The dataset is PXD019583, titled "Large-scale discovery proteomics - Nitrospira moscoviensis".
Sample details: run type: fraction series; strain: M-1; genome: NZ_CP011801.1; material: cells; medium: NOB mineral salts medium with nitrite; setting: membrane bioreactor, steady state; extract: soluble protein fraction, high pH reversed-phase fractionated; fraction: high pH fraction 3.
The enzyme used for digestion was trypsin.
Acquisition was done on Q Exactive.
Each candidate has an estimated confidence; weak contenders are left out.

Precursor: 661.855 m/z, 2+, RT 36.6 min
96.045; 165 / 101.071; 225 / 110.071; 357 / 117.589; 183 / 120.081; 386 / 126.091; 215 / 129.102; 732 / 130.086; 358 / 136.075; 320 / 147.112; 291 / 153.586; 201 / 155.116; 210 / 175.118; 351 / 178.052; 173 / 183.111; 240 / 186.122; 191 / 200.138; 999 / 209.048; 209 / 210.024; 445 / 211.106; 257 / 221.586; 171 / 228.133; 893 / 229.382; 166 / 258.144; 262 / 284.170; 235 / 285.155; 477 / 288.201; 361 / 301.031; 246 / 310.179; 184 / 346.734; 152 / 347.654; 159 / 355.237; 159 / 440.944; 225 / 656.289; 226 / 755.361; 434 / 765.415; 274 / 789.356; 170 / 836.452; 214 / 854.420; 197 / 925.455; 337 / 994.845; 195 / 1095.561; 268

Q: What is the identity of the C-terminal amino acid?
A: That is lysine (K).

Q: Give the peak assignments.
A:
y(1) 147.112
y(2) 284.170
y(5) 656.289
y(6) 755.361
y(7) 854.420
y(8) 925.455
y(10) 1095.561
b(2) 228.133
b(3) 285.155
y(1)-H2O 129.102
y(1)-NH3 130.086
b(2)-NH3 211.106
b(8)-NH3 765.415
a(2) 200.138
imm. Q 101.071
imm. H 110.071

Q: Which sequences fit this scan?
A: NLGLAVVDEQHK
Chance of being right: 99%
Other candidates: none close

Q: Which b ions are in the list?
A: b2 and b3.

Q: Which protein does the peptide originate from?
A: ATP-dependent DNA helicase RecG (recG, A0A0K2G9Y6), residues 515 to 526.